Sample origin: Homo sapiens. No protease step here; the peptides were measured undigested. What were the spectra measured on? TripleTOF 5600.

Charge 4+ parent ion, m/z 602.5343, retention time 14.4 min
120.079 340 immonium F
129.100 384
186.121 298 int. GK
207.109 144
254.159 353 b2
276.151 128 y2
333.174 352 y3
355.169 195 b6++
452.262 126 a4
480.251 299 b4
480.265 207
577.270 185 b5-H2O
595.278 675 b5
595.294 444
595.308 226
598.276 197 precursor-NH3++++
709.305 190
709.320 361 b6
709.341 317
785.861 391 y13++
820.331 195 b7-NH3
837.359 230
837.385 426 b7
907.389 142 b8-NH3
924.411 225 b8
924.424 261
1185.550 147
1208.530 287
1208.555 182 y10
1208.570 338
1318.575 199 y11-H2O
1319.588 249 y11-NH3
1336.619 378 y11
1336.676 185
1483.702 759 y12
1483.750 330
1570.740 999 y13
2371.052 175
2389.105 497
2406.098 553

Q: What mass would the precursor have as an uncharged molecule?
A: The neutral mass is 2406.108 Da, from (m/z − 1.00728) × 4.

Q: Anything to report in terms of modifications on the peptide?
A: No reportable modification.

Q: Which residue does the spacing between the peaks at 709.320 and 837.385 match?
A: Taking the difference yields 128.065, in agreement with glutamine (Q), residue mass 128.059.

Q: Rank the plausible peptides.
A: RPPEDNQSFQYDHEAFLGKE [confident]